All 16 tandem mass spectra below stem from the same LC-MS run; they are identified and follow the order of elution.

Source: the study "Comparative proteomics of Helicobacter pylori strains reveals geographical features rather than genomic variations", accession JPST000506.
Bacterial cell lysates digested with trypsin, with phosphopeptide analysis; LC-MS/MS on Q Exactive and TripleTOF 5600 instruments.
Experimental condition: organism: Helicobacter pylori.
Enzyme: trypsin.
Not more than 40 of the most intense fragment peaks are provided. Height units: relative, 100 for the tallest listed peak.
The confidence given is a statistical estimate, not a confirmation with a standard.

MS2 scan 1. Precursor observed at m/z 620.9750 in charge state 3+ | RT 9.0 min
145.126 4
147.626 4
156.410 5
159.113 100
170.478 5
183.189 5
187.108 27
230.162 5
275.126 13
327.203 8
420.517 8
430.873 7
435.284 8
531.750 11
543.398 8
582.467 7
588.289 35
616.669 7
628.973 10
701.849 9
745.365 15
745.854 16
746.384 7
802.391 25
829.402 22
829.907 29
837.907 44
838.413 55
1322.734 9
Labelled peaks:
m/z 531.750: y(9)^2
m/z 588.289: y(10)^2
m/z 701.849: y(12)^2
m/z 745.365: y(13)^2
m/z 802.391: y(14)^2
m/z 837.907: y(15)^2
m/z 187.108: b(2)
m/z 829.402: y(15)-17^2
m/z 159.113: a(2)
m/z 829.907: y(15)-17^2+i
m/z 838.413: y(15)^2+i
Top hit: SVANSNIINGNNTAC(cam)RR, 0.90
Chemical formula: C72H125N29O27S
Error: +0.6 ppm

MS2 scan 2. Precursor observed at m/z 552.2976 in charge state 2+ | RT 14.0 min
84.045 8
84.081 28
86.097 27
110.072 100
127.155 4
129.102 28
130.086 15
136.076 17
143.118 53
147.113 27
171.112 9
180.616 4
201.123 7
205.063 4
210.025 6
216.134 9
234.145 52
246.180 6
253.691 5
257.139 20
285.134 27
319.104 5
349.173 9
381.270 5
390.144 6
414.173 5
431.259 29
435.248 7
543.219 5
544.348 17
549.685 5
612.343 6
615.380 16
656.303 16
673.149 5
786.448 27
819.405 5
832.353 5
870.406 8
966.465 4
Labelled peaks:
m/z 147.113: y(1)
m/z 246.180: y(2)
m/z 431.259: y(4)
m/z 544.348: y(5)
m/z 615.380: y(6)
m/z 786.448: y(8)
m/z 171.112: b(2)
m/z 129.102: y(1)-18
m/z 130.086: y(1)-17
m/z 543.219: b(6)-17
m/z 656.303: b(7)-17
m/z 143.118: a(2)
m/z 319.104: M(ox)GN internal
m/z 390.144: M(ox)GNA internal
m/z 84.045: Imm-Q-17
m/z 84.081: Imm-K-17
m/z 86.097: Imm-L/I
Top hit: GIM(ox)GNAIGQVK, 0.99
Chemical formula: C46H82N14O15S
Error: +0.2 ppm

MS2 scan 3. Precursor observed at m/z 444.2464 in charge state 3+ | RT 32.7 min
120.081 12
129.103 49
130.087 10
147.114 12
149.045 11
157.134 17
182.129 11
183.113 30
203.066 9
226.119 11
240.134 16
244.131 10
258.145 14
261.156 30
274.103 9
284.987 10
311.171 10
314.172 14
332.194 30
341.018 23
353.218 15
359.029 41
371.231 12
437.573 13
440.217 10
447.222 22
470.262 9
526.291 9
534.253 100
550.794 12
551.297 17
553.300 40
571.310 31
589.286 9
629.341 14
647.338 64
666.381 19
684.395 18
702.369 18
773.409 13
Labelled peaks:
m/z 147.114: y(1)
m/z 261.156: y(2)
m/z 332.194: y(3)
m/z 447.222: y(4)
m/z 534.253: y(5)
m/z 647.338: y(6)
m/z 258.145: b(2)
m/z 571.310: b(5)
m/z 684.395: b(6)
m/z 129.103: y(1)-18
m/z 130.087: y(1)-17
m/z 244.131: y(2)-17
m/z 240.134: b(2)-18
m/z 311.171: b(3)-18
m/z 440.217: b(4)-18
m/z 553.300: b(5)-18
m/z 666.381: b(6)-18
m/z 203.066: SD internal
m/z 274.103: SDA internal
m/z 314.172: AEL internal
Top hit: EKAELIISDANK, 0.99
Chemical formula: C57H99N15O21
Error: +2.5 ppm
Species: Helicobacter pylori

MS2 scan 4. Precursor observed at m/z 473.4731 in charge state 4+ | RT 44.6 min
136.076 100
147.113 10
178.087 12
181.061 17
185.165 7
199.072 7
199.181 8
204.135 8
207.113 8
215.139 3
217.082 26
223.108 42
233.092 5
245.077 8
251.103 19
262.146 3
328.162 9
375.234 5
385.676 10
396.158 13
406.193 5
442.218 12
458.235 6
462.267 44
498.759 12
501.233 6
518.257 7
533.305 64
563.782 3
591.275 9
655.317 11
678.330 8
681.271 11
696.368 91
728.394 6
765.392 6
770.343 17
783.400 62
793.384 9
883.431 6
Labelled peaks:
m/z 147.113: y(1)
m/z 518.257: y(4)
m/z 655.317: y(5)
m/z 328.162: y(5)^2
m/z 770.343: y(6)
m/z 385.676: y(6)^2
m/z 883.431: y(7)
m/z 442.218: y(7)^2
m/z 498.759: y(8)^2
m/z 678.330: y(11)^2
m/z 245.077: b(2)
m/z 501.233: b(12)^3
m/z 217.082: a(2)
m/z 136.076: Imm-Y
Top hit: DEYKETELIDHQQDK, 0.99
Chemical formula: C80H123N21O32
Error: -0.5 ppm
Further peaks fit a co-eluting peptide: YSYASLSR (2+, m/z 473.74): b(2) 251.103, y(3) 375.234, y(4) 462.267, y(5) 533.305, y(6) 696.368, y(7) 783.400

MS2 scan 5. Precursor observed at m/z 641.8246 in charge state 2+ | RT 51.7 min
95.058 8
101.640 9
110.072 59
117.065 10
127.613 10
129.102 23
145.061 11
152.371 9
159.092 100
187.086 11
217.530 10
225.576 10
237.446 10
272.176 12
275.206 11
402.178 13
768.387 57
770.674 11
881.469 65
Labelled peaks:
m/z 275.206: y(2)
m/z 768.387: y(6)
m/z 881.469: y(7)
m/z 145.061: b(2)
m/z 402.178: b(4)
m/z 129.102: y(1)-18
m/z 117.065: a(2)
m/z 159.092: Imm-W
Top hit: SGAWLSYQDKK, 0.90
Chemical formula: C58H87N15O18
Error: -0.5 ppm
Species: Helicobacter pylori

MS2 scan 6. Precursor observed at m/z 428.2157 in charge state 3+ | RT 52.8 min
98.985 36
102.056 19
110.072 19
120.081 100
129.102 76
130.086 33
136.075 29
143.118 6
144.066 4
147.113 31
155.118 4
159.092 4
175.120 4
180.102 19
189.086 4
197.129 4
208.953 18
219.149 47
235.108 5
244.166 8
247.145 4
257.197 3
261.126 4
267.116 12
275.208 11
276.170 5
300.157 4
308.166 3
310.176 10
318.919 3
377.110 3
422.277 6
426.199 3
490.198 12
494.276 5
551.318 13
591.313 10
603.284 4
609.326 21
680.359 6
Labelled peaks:
m/z 147.113: y(1)
m/z 275.208: y(2)
m/z 422.277: y(3)
m/z 551.318: y(4)
m/z 680.359: y(5)
m/z 261.126: b(2)
m/z 490.198: b(4)
m/z 603.284: b(5)
m/z 129.102: y(1)-18
m/z 130.086: y(1)-17
m/z 257.197: y(2)-18
m/z 197.129: b(2)-64
m/z 426.199: b(4)-64
m/z 377.110: M(ox)DN internal
m/z 102.056: Imm-E
m/z 120.081: Imm-F
Top hit: LM(ox)DNLEEFKK, 0.99
Chemical formula: C56H91N13O19S
Error: -1.7 ppm
Species: Helicobacter pylori

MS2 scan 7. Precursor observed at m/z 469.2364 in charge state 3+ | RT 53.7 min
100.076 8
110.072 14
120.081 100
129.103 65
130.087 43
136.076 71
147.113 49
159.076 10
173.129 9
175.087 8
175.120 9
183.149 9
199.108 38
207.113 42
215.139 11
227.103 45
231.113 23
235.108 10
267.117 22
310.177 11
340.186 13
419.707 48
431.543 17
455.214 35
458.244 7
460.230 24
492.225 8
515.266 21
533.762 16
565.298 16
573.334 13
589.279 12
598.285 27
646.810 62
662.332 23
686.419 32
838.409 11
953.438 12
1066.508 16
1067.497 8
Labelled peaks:
m/z 147.113: y(1)
m/z 310.177: y(2)
m/z 838.409: y(6)
m/z 419.707: y(6)^2
m/z 953.438: y(7)
m/z 1066.508: y(8)
m/z 533.762: y(8)^2
m/z 598.285: y(9)^2
m/z 646.810: y(10)^2
m/z 431.543: y(10)^3
m/z 340.186: b(3)
m/z 129.103: y(1)-18
m/z 130.087: y(1)-17
m/z 589.279: y(9)-18^2
m/z 183.149: a(2)
m/z 455.214: PELD internal
m/z 136.076: Imm-Y
Top hit: LPELDERENYK, 0.99
Chemical formula: C61H96N16O22
Error: -0.8 ppm
Species: Helicobacter pylori

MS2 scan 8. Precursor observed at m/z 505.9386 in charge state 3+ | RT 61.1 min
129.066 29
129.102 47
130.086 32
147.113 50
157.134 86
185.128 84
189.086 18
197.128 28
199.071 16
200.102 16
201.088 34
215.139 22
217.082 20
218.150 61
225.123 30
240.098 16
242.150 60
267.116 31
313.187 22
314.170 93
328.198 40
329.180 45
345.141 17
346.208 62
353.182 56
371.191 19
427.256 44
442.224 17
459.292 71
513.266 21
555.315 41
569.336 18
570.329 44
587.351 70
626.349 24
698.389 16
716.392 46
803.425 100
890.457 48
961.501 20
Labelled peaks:
m/z 147.113: y(1)
m/z 218.150: y(2)
m/z 346.208: y(3)
m/z 459.292: y(4)
m/z 587.351: y(5)
m/z 716.392: y(6)
m/z 803.425: y(7)
m/z 890.457: y(8)
m/z 961.501: y(9)
m/z 185.128: b(2)
m/z 314.170: b(3)
m/z 427.256: b(4)
m/z 555.315: b(5)
m/z 626.349: b(6)
m/z 129.102: y(1)-18
m/z 130.086: y(1)-17
m/z 328.198: y(3)-18
m/z 329.180: y(3)-17
m/z 570.329: y(5)-17
m/z 698.389: y(6)-18
m/z 157.134: a(2)
m/z 189.086: SE-28 internal
m/z 199.071: SE-18 internal
m/z 200.102: QA internal
m/z 201.088: AE internal
m/z 217.082: SE internal
m/z 242.150: LQ internal
m/z 313.187: LQA internal
m/z 345.141: SEQ internal
m/z 353.182: ELQ-18 internal
m/z 371.191: ELQ internal
Top hit: LAELQASSEQIQAK, 0.99
Chemical formula: C64H110N18O24
Error: -0.0 ppm

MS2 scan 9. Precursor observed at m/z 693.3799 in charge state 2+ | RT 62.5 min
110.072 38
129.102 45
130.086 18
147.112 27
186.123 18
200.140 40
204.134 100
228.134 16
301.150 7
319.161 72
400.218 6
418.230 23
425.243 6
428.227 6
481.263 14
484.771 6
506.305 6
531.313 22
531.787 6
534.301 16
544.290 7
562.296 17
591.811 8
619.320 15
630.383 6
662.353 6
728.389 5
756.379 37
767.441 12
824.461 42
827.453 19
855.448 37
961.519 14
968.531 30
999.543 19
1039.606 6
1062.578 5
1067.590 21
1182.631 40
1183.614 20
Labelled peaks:
m/z 147.112: y(1)
m/z 204.134: y(2)
m/z 319.161: y(3)
m/z 418.230: y(4)
m/z 531.313: y(5)
m/z 630.383: y(6)
m/z 767.441: y(7)
m/z 824.461: y(8)
m/z 961.519: y(9)
m/z 481.263: y(9)^2
m/z 1062.578: y(10)
m/z 531.787: y(10)^2
m/z 425.243: b(4)
m/z 562.296: b(5)
m/z 619.320: b(6)
m/z 756.379: b(7)
m/z 855.448: b(8)
m/z 428.227: b(8)^2
m/z 968.531: b(9)
m/z 484.771: b(9)^2
m/z 1067.590: b(10)
m/z 534.301: b(10)^2
m/z 1182.631: b(11)
m/z 591.811: b(11)^2
m/z 129.102: y(1)-18
m/z 130.086: y(1)-17
m/z 186.123: y(2)-18
m/z 301.150: y(3)-18
m/z 400.218: y(4)-18
m/z 544.290: b(5)-18
m/z 827.453: a(8)
m/z 1039.606: a(10)
m/z 110.072: Imm-H
Top hit: (pyro)-QLVTHGHVLVDGK, 0.99
Chemical formula: C62H100N18O18
Error: -0.8 ppm
Species: Helicobacter pylori

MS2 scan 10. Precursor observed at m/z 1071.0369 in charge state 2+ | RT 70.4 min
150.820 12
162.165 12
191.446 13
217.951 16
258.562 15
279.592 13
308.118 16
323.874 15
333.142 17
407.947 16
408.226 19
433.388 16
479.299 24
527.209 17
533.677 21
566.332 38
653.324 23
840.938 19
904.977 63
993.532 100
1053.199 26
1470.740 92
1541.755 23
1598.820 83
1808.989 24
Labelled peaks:
m/z 479.299: y(4)
m/z 566.332: y(5)
m/z 993.532: y(10)
m/z 1470.740: y(15)
m/z 1541.755: y(16)
m/z 1598.820: y(17)
m/z 904.977: y(19)^2
m/z 333.142: b(4)
m/z 653.324: b(8)-18
Top hit: SGSTPLGASTSTTPSGSVSFGKK, 0.90
Chemical formula: C90H149N25O35
Error: -2.6 ppm

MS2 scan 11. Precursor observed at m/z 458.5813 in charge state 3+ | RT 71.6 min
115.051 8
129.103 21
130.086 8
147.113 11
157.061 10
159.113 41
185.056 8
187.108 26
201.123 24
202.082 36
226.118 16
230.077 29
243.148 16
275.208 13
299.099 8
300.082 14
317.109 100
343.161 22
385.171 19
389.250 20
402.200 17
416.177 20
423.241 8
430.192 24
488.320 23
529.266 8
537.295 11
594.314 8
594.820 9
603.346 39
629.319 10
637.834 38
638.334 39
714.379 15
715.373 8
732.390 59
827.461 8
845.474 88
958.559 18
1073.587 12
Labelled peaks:
m/z 147.113: y(1)
m/z 275.208: y(2)
m/z 389.250: y(3)
m/z 488.320: y(4)
m/z 603.346: y(5)
m/z 732.390: y(6)
m/z 845.474: y(7)
m/z 423.241: y(7)^2
m/z 958.559: y(8)
m/z 1073.587: y(9)
m/z 537.295: y(9)^2
m/z 594.314: y(10)^2
m/z 637.834: y(11)^2
m/z 187.108: b(2)
m/z 416.177: b(4)
m/z 529.266: b(5)
m/z 129.103: y(1)-18
m/z 130.086: y(1)-17
m/z 714.379: y(6)-18
m/z 827.461: y(7)-18
m/z 629.319: y(11)-17^2
m/z 159.113: a(2)
m/z 202.082: SN internal
m/z 230.077: ND internal
m/z 243.148: NK internal
m/z 299.099: SND-18 internal
m/z 317.109: SND internal
m/z 343.161: NDI internal
m/z 430.192: SNDI internal
m/z 594.820: y(10)^2+i
m/z 638.334: y(11)^2+i
Top hit: VSNDILEDVNKK, 0.99
Chemical formula: C58H100N16O22
Error: +1.6 ppm

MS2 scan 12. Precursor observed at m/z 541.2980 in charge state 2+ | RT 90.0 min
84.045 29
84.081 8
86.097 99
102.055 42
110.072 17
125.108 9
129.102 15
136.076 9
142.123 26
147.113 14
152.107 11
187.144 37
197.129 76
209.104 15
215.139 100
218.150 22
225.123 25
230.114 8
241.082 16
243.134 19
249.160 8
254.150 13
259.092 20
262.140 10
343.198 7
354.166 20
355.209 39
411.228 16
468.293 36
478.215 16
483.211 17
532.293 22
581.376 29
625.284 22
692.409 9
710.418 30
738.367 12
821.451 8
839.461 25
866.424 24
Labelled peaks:
m/z 147.113: y(1)
m/z 218.150: y(2)
m/z 355.209: y(3)
m/z 468.293: y(4)
m/z 581.376: y(5)
m/z 710.418: y(6)
m/z 839.461: y(7)
m/z 243.134: b(2)
m/z 129.102: y(1)-18
m/z 692.409: y(6)-18
m/z 821.451: y(7)-18
m/z 411.228: y(7)-18^2
m/z 225.123: b(2)-18
m/z 354.166: b(3)-18
m/z 483.211: b(4)-18
m/z 102.055: a(1)
m/z 215.139: a(2)
m/z 532.293: p-18^2
m/z 209.104: HA internal
m/z 241.082: EE-18 internal
m/z 259.092: EE internal
m/z 84.045: Imm-E-18
m/z 84.081: Imm-K-17
m/z 86.097: Imm-L/I
m/z 110.072: Imm-H
Top hit: ELEELLHAK, 0.99
Chemical formula: C48H80N12O16
Error: -0.1 ppm
Species: Helicobacter pylori
Further peaks fit a co-eluting peptide: LTGALFSEDK (2+, m/z 540.78): y(2) 262.140, b(4) 343.198, y(4) 478.215, y(5) 625.284, y(6) 738.367, y(8) 866.424

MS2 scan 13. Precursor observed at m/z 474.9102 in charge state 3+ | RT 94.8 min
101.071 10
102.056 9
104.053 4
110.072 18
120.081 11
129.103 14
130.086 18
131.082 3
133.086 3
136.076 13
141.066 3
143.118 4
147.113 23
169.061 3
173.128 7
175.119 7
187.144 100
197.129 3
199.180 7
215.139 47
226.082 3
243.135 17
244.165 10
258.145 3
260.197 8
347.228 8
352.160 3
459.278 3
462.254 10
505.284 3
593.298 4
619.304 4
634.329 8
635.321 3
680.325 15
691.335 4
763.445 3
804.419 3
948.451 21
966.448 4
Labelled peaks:
m/z 147.113: y(1)
m/z 260.197: y(2)
m/z 347.228: y(3)
m/z 462.254: y(4)
m/z 593.298: y(5)
m/z 680.325: y(6)
m/z 966.448: y(10)
m/z 215.139: b(2)
m/z 129.103: y(1)-18
m/z 130.086: y(1)-17
m/z 948.451: y(10)-18
m/z 197.129: b(2)-18
m/z 187.144: a(2)
m/z 243.135: LE internal
m/z 102.056: Imm-E
m/z 104.053: Imm-M
Top hit: TLLEGASASMDSLK, 0.99
Chemical formula: C59H103N15O23S
Error: +1.1 ppm

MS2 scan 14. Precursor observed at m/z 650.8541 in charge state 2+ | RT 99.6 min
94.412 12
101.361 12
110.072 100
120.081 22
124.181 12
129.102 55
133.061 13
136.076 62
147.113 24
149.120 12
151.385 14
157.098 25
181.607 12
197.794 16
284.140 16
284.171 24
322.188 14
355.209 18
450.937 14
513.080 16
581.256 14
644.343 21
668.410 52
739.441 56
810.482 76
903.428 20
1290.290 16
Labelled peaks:
m/z 147.113: y(1)
m/z 284.171: y(2)
m/z 355.209: y(3)
m/z 668.410: y(6)
m/z 739.441: y(7)
m/z 810.482: y(8)
m/z 157.098: b(2)
m/z 129.102: a(2)
m/z 322.188: LAH internal
m/z 110.072: Imm-H
m/z 136.076: Imm-Y
Top hit: VGGNYAASLLAHK, 0.99
Chemical formula: C58H93N17O17
Error: +0.1 ppm
Species: Helicobacter pylori

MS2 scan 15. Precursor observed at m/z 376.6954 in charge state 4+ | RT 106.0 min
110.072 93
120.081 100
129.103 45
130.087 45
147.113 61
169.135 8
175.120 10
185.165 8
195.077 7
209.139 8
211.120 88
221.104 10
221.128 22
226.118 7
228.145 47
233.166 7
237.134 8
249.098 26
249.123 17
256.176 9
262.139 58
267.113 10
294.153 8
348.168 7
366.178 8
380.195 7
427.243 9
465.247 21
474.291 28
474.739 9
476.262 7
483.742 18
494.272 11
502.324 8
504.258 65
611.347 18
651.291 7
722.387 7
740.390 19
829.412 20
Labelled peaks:
m/z 147.113: y(1)
m/z 262.139: y(2)
m/z 474.291: y(4)
m/z 611.347: y(5)
m/z 740.390: y(6)
m/z 427.243: y(7)^2
m/z 228.145: b(2)
m/z 504.258: b(4)
m/z 651.291: b(5)
m/z 129.103: y(1)-18
m/z 130.087: y(1)-17
m/z 722.387: y(6)-18
m/z 211.120: b(2)-17
m/z 476.262: a(4)
m/z 209.139: HV-28 internal
m/z 237.134: HV internal
m/z 348.168: EHV-18 internal
m/z 366.178: EHV internal
m/z 380.195: IEH internal
m/z 465.247: HVLD internal
m/z 110.072: Imm-H
m/z 120.081: Imm-F
Top hit: ARFEM(ox)IEHVLDK, 0.99
Chemical formula: C66H106N18O20S
Error: -1.8 ppm

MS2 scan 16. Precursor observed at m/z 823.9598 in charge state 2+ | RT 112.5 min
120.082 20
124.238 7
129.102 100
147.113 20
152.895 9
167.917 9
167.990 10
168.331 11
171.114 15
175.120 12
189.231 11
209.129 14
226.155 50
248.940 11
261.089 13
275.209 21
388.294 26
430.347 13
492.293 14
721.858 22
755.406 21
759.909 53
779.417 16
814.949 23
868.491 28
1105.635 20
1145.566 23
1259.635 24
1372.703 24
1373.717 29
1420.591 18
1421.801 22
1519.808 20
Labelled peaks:
m/z 147.113: y(1)
m/z 275.209: y(2)
m/z 388.294: y(3)
m/z 779.417: y(6)
m/z 1105.635: y(10)
m/z 759.909: y(14)^2
m/z 226.155: b(2)
m/z 755.406: b(8)
m/z 868.491: b(9)
m/z 1259.635: b(12)
m/z 1372.703: b(13)
m/z 129.102: y(1)-18
m/z 209.129: b(2)-17
m/z 814.949: p-18^2
m/z 120.082: Imm-F
m/z 1373.717: b(13)+i
Top hit: KPTQSAAAIFEDIKK, 0.99
Chemical formula: C74H123N19O23
Error: +0.7 ppm
Species: Helicobacter pylori